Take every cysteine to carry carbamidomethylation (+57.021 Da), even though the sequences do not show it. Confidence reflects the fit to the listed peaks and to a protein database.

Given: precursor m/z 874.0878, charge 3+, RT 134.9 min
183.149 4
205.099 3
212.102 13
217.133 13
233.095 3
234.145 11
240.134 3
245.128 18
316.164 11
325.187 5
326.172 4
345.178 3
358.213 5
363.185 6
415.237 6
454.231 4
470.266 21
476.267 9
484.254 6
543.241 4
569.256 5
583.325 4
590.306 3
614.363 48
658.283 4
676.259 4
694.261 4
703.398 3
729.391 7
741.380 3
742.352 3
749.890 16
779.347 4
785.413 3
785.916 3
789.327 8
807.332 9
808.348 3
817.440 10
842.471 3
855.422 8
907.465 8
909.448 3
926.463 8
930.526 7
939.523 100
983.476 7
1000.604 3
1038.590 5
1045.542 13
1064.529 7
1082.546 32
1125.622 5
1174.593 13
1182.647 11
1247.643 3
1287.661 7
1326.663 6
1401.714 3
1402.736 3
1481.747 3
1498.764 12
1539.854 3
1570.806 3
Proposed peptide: MTMDTGGIPFAPNLEDINNILESK
Confidence: 99%
PTMs: none
Molecular formula: C113H182N28O39S2
Calculated mass: 2619.2560 Da
Mass error: -5.5 ppm
Backbone bonds with an ion: 15 of 23
Ions assigned: 749.890 = y13++; 1045.542 = y9; 1174.593 = y10; 1498.764 = y13; 234.145 = y2; 316.164 = internal PFA; 817.440 = y7; 807.332 = b8; 476.267 = y4; 789.327 = b8-H2O; 907.465 = y16++; 930.526 = y8; 1287.661 = y11; 415.237 = internal GIPF; 363.185 = y3; 358.213 = internal IPF; 569.256 = internal PNLED; 325.187 = internal PNL; 779.347 = a8; 694.261 = b7; 454.231 = internal PNLE; 233.095 = b2; 741.380 = y13-NH3++; 785.916 = y14++ M+1; 703.398 = y6; 345.178 = y3-H2O; 785.413 = y14++; 1481.747 = y13-NH3; 205.099 = a2; 1401.714 = y12
Apparently also in the isolation window: GGGEELAQLAGVPFLGSVPLDPQLTR, charge 3, m/z 874.47; its peaks: 543.241 = b6; 614.363 = y5; 729.391 = y6; 842.471 = y7; 855.422 = b9; 939.523 = y8; 983.476 = b11; 1038.590 = y9; 1082.546 = b12; 1125.622 = y10; 1182.647 = y11; 1326.663 = b14; 1539.854 = y14

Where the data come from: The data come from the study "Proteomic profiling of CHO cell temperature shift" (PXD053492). The sample was sourced from Cricetulus griseus. Experimental condition: strain: CHO-K1 (monoclonal antibody producing); material: cells; medium: SFM-II; treatment: 37 °C (no shift). The proteins had been digested by trypsin. These are HCD spectra acquired on Orbitrap Eclipse.